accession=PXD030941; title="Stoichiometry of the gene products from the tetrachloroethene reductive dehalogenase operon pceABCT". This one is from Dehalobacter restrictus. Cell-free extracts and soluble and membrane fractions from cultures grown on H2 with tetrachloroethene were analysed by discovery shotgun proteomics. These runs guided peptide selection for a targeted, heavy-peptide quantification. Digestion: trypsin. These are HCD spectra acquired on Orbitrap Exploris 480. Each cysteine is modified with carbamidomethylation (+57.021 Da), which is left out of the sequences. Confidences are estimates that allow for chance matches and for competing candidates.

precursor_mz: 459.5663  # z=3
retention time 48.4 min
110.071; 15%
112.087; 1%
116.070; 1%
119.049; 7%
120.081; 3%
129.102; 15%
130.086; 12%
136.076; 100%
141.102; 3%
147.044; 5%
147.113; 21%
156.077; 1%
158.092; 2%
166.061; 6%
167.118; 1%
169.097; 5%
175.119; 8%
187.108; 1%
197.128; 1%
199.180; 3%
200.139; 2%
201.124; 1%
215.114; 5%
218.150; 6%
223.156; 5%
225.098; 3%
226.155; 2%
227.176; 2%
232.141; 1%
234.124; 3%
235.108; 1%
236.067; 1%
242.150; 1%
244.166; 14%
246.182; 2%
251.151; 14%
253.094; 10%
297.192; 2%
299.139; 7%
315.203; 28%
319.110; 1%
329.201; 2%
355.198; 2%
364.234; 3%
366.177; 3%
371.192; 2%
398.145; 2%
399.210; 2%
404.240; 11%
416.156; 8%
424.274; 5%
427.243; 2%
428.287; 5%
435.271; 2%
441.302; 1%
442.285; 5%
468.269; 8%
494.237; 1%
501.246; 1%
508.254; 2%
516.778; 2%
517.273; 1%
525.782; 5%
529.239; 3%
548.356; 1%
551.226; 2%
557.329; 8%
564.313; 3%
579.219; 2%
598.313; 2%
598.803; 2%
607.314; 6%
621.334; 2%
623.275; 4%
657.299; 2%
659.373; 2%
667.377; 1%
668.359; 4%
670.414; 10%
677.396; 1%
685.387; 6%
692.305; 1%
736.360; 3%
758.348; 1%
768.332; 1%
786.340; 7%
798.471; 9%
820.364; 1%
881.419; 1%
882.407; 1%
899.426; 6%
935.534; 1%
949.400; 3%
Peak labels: {"immonium H": 110.071, "y1-H2O": 129.102, "y1-NH3": 130.086, "immonium Y": 136.076, "PA-CO internal": 141.102, "y1": 147.113, "PA internal": 169.097, "y2-H2O": 200.139, "y2-NH3": 201.124, "y2": 218.150, "HL-CO internal": 223.156, "DH-CO internal": 225.098, "LQ internal": 242.150, "HL internal": 251.151, "DH internal": 253.094, "y3-H2O": 297.192, "a2": 299.139, "y3": 315.203, "DHL internal": 366.177, "LQE internal": 371.192, "YDH internal": 416.156, "y4": 428.287, "y8(2+)": 468.269, "DHLQ internal": 494.237, "HLQE internal": 508.254, "y9-H2O(2+)": 516.778, "y9-NH3(2+)": 517.273, "y9(2+)": 525.782, "YDHL internal": 529.239, "a4": 551.226, "y5": 557.329, "b4": 579.219, "y10-H2O(2+)": 598.313, "y10-NH3(2+)": 598.803, "y10(2+)": 607.314, "y6-H2O": 667.377, "y6-NH3": 668.359, "y6": 685.387, "b5": 692.305, "y7": 798.471, "b6": 820.364, "y8": 935.534, "b7": 949.400}
What it could be:
#1 YYDHLQELPAK [near certain]
Modified residues: none
Formula: C64H93N15O19
Monoisotopic mass: 1375.6772 Da
Precursor mass error: -0.1 ppm
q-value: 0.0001
Source protein: Uroporphyrinogen decarboxylase (GQ588_10305, A0A857DK77)
Protein positions: 290-300
Observed mass: 1375.677 Da
Stretches of unproven order: none